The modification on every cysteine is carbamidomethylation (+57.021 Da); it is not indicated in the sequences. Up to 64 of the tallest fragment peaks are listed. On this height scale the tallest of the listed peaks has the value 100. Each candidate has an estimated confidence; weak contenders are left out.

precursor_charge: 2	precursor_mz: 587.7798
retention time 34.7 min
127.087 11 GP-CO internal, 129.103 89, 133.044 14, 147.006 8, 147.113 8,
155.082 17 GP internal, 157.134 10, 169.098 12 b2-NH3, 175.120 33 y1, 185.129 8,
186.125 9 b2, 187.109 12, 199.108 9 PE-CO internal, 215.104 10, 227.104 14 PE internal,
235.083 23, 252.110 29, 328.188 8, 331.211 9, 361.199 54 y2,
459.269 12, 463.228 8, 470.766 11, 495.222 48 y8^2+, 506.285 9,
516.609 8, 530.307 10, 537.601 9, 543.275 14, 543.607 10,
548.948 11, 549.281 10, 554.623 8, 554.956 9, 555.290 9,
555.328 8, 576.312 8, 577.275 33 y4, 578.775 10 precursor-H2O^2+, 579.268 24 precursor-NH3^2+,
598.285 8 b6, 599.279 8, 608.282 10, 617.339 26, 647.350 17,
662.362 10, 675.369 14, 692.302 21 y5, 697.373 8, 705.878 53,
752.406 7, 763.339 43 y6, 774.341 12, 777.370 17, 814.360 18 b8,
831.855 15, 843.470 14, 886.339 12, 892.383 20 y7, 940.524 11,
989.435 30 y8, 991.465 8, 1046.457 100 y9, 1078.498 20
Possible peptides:
1. KGPEADSEWR, probability 99%
PTMs: none | Formula: C50H75N15O18 | Theoretical neutral mass: 1173.5415 Da | Precursor error: +3.1 ppm | Share of listed intensity explained: 45% | Bonds covered: 8 of 9 | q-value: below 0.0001 | Measured neutral mass: 1173.545 Da | Stretches of unproven order: S7-E8

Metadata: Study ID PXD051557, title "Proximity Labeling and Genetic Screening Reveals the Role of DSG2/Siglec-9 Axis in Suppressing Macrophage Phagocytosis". organism=Homo sapiens. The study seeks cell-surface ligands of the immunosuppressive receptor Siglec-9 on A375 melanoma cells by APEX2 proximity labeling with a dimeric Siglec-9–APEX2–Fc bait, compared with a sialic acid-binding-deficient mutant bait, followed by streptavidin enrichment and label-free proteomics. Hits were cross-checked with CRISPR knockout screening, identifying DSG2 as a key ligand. Sample details: strain: A375 melanoma cell line; material: cells; extract: streptavidin enrichment of biotinylated proteins. Protease for the digest: trypsin. Instrument: Q Exactive (fragmentation by HCD).